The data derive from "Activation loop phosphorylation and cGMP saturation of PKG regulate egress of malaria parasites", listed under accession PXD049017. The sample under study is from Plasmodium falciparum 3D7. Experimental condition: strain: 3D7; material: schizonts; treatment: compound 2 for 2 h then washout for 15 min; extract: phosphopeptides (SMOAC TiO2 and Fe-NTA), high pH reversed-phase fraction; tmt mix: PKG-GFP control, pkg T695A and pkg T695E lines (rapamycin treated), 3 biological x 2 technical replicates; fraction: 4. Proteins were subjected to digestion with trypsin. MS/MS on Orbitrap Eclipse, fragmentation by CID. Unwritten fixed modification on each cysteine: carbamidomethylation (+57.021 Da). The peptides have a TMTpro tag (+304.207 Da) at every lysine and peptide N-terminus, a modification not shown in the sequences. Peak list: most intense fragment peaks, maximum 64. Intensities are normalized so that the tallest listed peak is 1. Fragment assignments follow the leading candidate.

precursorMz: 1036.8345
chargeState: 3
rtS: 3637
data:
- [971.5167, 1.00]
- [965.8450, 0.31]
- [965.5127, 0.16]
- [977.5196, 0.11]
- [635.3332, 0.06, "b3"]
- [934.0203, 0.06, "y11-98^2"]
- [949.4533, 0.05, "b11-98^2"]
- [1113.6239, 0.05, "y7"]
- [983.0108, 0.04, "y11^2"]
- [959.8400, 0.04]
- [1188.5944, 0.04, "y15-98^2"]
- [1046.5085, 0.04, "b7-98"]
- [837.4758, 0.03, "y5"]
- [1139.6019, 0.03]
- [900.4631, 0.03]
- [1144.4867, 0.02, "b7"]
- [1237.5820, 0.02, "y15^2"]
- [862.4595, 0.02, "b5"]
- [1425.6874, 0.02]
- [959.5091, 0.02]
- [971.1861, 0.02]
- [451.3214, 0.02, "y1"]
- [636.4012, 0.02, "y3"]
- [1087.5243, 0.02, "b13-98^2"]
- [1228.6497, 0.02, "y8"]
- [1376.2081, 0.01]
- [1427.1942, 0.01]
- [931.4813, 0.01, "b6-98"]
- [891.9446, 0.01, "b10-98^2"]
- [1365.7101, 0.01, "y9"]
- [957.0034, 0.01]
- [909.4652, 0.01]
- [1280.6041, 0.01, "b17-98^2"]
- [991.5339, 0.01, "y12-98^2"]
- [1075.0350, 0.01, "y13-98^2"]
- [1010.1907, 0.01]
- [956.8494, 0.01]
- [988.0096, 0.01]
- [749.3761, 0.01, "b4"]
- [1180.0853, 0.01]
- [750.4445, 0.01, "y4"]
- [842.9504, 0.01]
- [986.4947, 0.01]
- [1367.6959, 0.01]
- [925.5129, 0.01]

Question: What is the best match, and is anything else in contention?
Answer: TNDNLS(+79.97)DKS(+79.97)HDIYSNGQK
How sure: 0.99

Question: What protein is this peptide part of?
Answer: Uncharacterized protein (PF3D7_1114900, Q8IIL3), residues 349 to 366.

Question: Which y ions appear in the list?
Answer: y1, y3, y4, y5, y7, y8, y9, y11 and y15.